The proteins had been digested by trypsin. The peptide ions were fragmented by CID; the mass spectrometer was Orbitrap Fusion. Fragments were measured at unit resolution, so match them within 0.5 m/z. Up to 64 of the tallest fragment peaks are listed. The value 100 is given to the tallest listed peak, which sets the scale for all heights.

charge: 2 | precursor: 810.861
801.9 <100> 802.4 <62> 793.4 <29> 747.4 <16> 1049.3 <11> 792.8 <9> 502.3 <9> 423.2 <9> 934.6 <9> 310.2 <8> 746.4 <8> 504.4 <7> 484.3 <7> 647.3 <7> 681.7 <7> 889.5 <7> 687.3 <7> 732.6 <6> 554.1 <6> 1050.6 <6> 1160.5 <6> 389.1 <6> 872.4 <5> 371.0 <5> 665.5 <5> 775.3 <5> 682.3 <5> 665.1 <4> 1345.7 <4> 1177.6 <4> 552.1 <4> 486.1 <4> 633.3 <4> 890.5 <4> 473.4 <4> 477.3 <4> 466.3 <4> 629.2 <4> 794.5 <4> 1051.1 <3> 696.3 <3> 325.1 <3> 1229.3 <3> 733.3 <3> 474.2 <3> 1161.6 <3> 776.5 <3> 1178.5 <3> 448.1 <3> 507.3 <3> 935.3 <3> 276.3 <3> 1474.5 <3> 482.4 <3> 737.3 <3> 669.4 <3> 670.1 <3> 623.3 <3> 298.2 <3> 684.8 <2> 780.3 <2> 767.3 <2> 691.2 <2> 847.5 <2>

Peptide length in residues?
It contains 14 residues.

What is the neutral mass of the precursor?
1619.707 Da, the result of (m/z minus 1.00728) times 2.

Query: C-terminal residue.
K, lysine.

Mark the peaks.
276.3	y2
504.4	y4
633.3	y5
732.6	y6
847.5	y7
934.6	y8
1049.3	y9
1177.6	y10
687.3	b6
889.5	b8
298.2	b3-H2O
669.4	b6-H2O
872.4	b8-NH3
801.9	precursor-H2O^2+
890.5	b8 M+1
1178.5	y10 M+1

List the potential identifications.
1) EEGKQDSDVEEVEK [very high, 99%]

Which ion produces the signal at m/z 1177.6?
Identity of m/z 1177.6: y10 - the last 10 residues (QDSDVEEVEK), charge 1+.

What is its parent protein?
Chromo domain-containing protein (AB1Y20_019713, A0AB34JUW1), residues 333 to 346.

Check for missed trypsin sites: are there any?
1, after K4.